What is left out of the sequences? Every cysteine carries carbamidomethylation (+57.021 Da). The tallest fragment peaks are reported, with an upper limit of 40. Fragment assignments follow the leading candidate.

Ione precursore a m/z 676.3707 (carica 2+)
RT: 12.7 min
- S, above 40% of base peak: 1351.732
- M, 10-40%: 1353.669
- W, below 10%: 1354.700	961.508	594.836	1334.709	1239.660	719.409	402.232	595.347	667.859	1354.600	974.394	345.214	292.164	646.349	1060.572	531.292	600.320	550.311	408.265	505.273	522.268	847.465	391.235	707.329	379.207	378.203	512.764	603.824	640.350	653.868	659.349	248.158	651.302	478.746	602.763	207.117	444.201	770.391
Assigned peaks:
248.158 y2
345.214 y3
402.232 y4
719.409 y7
847.465 y8
961.508 y9
1060.572 y10
594.836 y11(2+)
292.164 b2
391.235 b3
505.273 b4
531.292 y5-H2O
522.268 y10-NH3(2+)
667.859 p-NH3(2+)
1351.732 p
Matches:
- YKVNQVAFGPTK (very strong)
Mods: none; Calculated mass: 1350.7296 Da; Precursor mass error: -2.0 ppm; Intensity explained: 68%; Bonds covered: 8 of 11; Protein: Outer membrane protein assembly factor BamA (Amuc_1053, B2UQZ4); Location: 311-322; Precursor neutral mass: 1350.727 Da; Stretches of unproven order: V6-F8, T11-K12

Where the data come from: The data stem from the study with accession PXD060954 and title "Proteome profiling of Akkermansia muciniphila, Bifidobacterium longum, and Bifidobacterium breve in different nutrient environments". The sample analysed here came from Akkermansia muciniphila ATCC BAA-835. Experimental condition: strain: ATCC BAA-835; treatment: monoculture; medium: BHI base medium; material: cell pellet; time: 24 h. The protease here was trypsin. MS used: timsTOF Pro.